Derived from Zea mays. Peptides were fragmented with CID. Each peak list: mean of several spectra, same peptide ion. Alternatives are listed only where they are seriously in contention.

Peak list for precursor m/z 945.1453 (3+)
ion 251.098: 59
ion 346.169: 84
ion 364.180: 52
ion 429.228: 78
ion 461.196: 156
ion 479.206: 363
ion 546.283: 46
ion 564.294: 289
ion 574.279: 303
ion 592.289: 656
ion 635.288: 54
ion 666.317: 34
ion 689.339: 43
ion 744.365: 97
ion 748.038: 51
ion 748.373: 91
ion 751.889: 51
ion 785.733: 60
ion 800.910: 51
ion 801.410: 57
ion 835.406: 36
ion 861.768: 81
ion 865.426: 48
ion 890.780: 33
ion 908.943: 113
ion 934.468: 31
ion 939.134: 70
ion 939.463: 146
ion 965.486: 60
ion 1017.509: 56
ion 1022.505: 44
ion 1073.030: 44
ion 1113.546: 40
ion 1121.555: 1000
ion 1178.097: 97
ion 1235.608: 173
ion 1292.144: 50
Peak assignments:
mz,ion
635.29,y6
835.41,y8 +TV
934.47,y9 +V
666.32,y13++
744.37,y14++ +R
800.91,y15++ +I
865.43,y16++ +E
908.94,y17++ +S
965.49,y18++ +L
1022.51,y19++ +N
1073.03,y20++ +T
1121.56,y21++ +P
1178.10,y22++ +L
1235.61,y23++ +D
1292.14,y24++ +I
861.77,y24+++
890.78,y25+++ +S
251.10,b2 +YS
364.18,b3 +I
479.21,b4 +D
592.29,b5 +L
689.34,b6 +P
1017.51,b9 +TNL
751.89,b13++
346.17,b3-H2O
461.20,b4-H2O
574.28,b5-H2O
564.29,a5
939.13,prec-H2O+++
939.46,prec-NH3+++
429.23,int(SIDL)
801.41,y15++ M+1
Proposed peptide: YSIDLPTNLSEIRPGQDVTVTTDNGK
Confidence: confident, 99%
Chemical formula: C121H197N33O45 | Matched intensity: 94% | Cleavages seen: 16 of 25